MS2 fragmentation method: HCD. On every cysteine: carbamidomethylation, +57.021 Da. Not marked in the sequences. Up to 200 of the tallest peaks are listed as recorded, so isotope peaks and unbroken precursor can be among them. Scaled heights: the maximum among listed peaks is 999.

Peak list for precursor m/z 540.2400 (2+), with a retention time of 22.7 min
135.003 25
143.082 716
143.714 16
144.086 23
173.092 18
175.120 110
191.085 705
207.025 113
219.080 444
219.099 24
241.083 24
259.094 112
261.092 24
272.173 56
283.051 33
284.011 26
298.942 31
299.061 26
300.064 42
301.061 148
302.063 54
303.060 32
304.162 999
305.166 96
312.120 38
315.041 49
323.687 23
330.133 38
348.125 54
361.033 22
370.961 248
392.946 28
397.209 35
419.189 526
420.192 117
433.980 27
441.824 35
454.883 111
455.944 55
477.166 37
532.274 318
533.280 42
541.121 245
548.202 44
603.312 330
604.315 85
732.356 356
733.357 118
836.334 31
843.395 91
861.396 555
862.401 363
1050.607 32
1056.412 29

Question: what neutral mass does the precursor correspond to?
A neutral mass of 1078.465 Da follows from (m/z − 1.00728) × 2.

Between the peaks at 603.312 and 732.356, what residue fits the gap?
A difference of 129.044 is observed; it matches glutamate (E), residue mass 129.043.

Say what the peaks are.
175.120 y(1); 304.162 y(2); 419.189 y(3); 532.274 y(4); 603.312 y(5); 732.356 y(6); 861.396 y(7); 219.080 b(2); 348.125 b(3); 477.166 b(4); 548.202 b(5); 191.085 a(2); 241.083 int EE-H2O; 259.094 int EE; 261.092 int ME; 312.120 int EEA-H2O; 330.133 int EEA; 305.166 y(2) M+1; 420.192 y(3) M+1; 533.280 y(4) M+1; 604.315 y(5) M+1; 733.357 y(6) M+1; 862.401 y(7) M+1

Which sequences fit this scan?
SMEEAIN(+0.98)ER [near certain]

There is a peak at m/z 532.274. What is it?
m/z 532.274: y(4), the last 4 residues (INER), charge 1+.

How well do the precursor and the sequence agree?
Calculation gives m/z 540.2373, hence an error of +5.0 ppm.

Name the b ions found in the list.
b2, b3, b4 and b5.

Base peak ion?
That's y(2) at m/z 304.162, in other words the last 2 residues (ER), charge 1+.